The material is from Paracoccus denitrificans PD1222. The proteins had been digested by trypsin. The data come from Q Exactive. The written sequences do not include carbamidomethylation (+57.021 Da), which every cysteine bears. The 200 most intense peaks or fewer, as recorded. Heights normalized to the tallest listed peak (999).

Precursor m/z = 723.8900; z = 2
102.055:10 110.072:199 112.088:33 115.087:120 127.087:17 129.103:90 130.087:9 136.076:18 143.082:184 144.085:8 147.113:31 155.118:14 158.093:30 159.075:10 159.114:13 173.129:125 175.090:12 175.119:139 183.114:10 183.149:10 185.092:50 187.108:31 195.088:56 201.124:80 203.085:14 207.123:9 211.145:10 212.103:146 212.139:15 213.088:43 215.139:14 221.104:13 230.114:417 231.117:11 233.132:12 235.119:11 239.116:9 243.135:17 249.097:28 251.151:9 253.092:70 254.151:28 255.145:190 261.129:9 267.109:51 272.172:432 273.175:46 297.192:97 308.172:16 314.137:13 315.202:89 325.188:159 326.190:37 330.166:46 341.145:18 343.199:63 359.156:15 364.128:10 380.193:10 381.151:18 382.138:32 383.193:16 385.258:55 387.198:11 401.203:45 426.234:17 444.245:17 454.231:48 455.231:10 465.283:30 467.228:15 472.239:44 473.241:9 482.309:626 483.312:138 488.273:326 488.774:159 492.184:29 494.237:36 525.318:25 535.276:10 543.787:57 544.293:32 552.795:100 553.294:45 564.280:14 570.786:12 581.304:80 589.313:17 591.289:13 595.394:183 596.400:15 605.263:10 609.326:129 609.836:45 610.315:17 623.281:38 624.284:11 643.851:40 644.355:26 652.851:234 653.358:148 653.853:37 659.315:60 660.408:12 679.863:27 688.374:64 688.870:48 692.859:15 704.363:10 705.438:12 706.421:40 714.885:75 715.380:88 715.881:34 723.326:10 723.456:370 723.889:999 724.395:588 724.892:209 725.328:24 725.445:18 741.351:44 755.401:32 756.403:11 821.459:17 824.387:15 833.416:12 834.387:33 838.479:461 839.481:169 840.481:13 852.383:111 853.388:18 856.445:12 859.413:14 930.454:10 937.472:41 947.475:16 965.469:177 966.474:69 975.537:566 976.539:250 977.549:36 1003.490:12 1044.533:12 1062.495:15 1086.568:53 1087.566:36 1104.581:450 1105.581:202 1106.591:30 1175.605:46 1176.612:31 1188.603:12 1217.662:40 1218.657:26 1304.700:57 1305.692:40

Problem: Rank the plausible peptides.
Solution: {"AASIEHDQLPLPR": 0.99}

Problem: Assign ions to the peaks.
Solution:
175.119  y1
272.172  y2
385.258  y3
482.309  y4
595.394  y5
838.479  y7
975.537  y8
488.273  y8++
1104.581  y9
552.795  y9++
1217.662  y10
1304.700  y11
652.851  y11++
688.374  y12++
143.082  b2
230.114  b3
343.199  b4
472.239  b5
852.383  b8
965.469  b9
1175.605  b11
158.093  y1-NH3
255.145  y2-NH3
465.283  y4-NH3
706.421  y6-NH3
821.459  y7-NH3
1086.568  y9-H2O
543.787  y9-H2O++
643.851  y11-H2O++
679.863  y12-NH3++
212.103  b3-H2O
325.188  b4-H2O
454.231  b5-H2O
591.289  b6-H2O
115.087  a2
315.202  a4
444.245  a5
824.387  a8
937.472  a9
714.885  prec-H2O++
715.380  prec-NH3++
723.889  prec++
159.075  internal AS
173.129  internal SI-CO
183.114  internal SI-H2O
183.149  internal LP-CO
201.124  internal SI
211.145  internal LP
215.139  internal IE-CO
239.116  internal EH-CO
243.135  internal IE
249.097  internal EH-H2O
253.092  internal HD
267.109  internal EH
330.166  internal SIE
364.128  internal EHD-H2O
380.193  internal IEH
381.151  internal HDQ
382.138  internal EHD
401.203  internal ASIE
467.228  internal SIEH
494.237  internal HDQL
102.055  imm. E
110.072  imm. H
112.088  imm. R-NH3
144.085  b2 13C
231.117  b3 13C
273.175  y2 13C
326.190  b4-H2O 13C
455.231  b5-H2O 13C
473.241  b5 13C
483.312  y4 13C
488.774  y8++ 13C
544.293  y9-H2O++ 13C
553.294  y9++ 13C
596.400  y5 13C
644.355  y11-H2O++ 13C
653.358  y11++ 13C
653.853  y11++ 13C2
688.870  y12++ 13C
715.881  prec-NH3++ 13C
724.395  prec++ 13C
724.892  prec++ 13C2
839.481  y7 13C
840.481  y7 13C2
853.388  b8 13C
966.474  b9 13C
976.539  y8 13C
977.549  y8 13C2
1087.566  y9-H2O 13C
1105.581  y9 13C
1106.591  y9 13C2
1176.612  b11 13C
1218.657  y10 13C
1305.692  y11 13C